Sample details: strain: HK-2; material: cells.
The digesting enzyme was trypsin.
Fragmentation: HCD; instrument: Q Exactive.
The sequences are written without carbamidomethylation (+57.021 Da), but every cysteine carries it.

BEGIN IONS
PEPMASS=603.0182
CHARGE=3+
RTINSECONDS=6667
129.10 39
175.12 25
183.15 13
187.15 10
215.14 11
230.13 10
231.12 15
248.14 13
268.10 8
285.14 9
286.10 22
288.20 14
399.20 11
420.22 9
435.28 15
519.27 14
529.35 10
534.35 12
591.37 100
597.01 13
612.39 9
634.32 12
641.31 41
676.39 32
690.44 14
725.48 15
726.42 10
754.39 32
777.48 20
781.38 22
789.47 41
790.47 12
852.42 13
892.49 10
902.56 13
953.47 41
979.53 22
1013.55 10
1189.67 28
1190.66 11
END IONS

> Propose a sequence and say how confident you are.
QFTLKPISDSVGVFLR
Reliability: near certain

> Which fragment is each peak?
175.12 y1
248.14 a2
288.20 y2
435.28 y3
534.35 y4
591.37 y5
597.01 parent-18^3+
690.44 y6
777.48 y7
892.49 y8
979.53 y9
1013.55 b9-17
1189.67 y11

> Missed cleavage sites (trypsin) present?
It has none.

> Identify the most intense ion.
m/z 591.37 is identified as y5, representing the last 5 residues (GVFLR), charge 1+.

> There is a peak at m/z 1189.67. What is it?
The identity of the m/z 1189.67 peak is y11: the last 11 residues (PISDSVGVFLR), charge 1+.